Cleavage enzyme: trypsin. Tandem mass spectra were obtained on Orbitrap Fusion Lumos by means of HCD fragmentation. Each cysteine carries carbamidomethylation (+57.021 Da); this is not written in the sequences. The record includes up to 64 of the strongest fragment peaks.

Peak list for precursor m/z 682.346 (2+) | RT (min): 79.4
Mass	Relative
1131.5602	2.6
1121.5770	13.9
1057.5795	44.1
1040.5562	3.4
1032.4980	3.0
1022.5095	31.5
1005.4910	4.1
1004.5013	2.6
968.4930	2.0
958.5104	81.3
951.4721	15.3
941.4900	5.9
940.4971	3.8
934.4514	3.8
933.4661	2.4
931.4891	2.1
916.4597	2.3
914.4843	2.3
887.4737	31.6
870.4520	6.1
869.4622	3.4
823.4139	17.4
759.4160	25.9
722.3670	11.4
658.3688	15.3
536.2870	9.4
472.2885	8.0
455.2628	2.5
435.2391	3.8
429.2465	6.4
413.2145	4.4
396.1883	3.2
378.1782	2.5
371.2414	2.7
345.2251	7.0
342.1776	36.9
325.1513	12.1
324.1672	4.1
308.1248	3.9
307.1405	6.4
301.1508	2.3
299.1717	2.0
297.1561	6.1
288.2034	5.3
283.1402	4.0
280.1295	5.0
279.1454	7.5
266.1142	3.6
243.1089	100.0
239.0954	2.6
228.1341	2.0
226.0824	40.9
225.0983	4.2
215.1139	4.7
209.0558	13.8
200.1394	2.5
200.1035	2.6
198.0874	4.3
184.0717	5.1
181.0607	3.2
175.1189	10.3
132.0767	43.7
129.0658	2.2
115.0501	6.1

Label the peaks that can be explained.
175.1189 (y1), 288.2034 (y2), 435.2391 (y3), 536.2870 (y4), 722.3670 (y5), 823.4139 (y6), 951.4721 (y7), 1022.5095 (y8), 1121.5770 (y9), 243.1089 (b2), 342.1776 (b3), 413.2145 (b4), 371.2414 (y3-CH4SO), 472.2885 (y4-CH4SO), 658.3688 (y5-CH4SO), 759.4160 (y6-CH4SO), 887.4737 (y7-CH4SO), 933.4661 (y7-H2O), 934.4514 (y7-NH3), 958.5104 (y8-CH4SO), 1004.5013 (y8-H2O), 1005.4910 (y8-NH3), 1057.5795 (y9-CH4SO), 225.0983 (b2-H2O), 226.0824 (b2-NH3), 324.1672 (b3-H2O), 325.1513 (b3-NH3), 396.1883 (b4-NH3), 215.1139 (a2), 200.1035 (internal AQ), 200.1394 (internal QV-CO), 228.1341 (internal QV), 283.1402 (internal AQT-H2O), 299.1717 (internal QVA), 301.1508 (internal AQT)

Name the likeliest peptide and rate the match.
NQVAQTWTM[Oxidation]LR - 0.99

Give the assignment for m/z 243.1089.
mz=243.1089; ion=b2; description=the first 2 residues (NQ), charge 1+

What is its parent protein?
GATOR2 complex protein WDR24 (WDR24, Q96S15), residues 443 to 453.

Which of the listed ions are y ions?
y1, y2, y3, y4, y5, y6, y7, y8 and y9.

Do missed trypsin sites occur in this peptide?
None were missed.